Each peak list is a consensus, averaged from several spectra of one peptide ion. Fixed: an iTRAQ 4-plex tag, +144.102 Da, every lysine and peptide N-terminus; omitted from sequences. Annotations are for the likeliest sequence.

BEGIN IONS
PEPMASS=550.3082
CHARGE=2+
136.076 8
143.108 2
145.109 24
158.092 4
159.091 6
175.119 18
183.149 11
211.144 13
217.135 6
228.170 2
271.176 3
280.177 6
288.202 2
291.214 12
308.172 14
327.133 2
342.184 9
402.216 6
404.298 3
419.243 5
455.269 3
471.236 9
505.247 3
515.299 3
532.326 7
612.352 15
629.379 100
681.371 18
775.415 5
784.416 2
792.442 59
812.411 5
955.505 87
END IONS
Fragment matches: [(175.119, "y1 +R"), (288.202, "y2 +I"), (419.243, "y3 +M"), (532.326, "y4 +L"), (629.379, "y5 +P"), (792.442, "y6 +Y"), (308.172, "b1 +Y"), (471.236, "b2 +Y"), (681.371, "b4 +PL"), (812.411, "b5 +M"), (158.092, "y1-NH3"), (271.176, "y2-NH3"), (402.216, "y3-NH3"), (515.299, "y4-NH3"), (612.352, "y5-NH3"), (775.415, "y6-NH3"), (280.177, "a1"), (784.416, "a5"), (183.149, "internal PL-CO"), (211.144, "internal PL"), (342.184, "internal PLM"), (455.269, "internal PLMI"), (505.247, "internal YPLM"), (136.076, "Y immonium"), (145.109, "intact tag")]
Possible sequences:
#1 YYPLMIR (0.99)
Formula: C50[13C]3H82N11[15N]O11S
Source protein: Multidrug resistance protein 1 (PF3D7_0523000, Q7K6A5)
Position in protein: 1097-1103
Order taken from the database: none

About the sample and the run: The sample derives from Plasmodium falciparum. Fragmentation by HCD.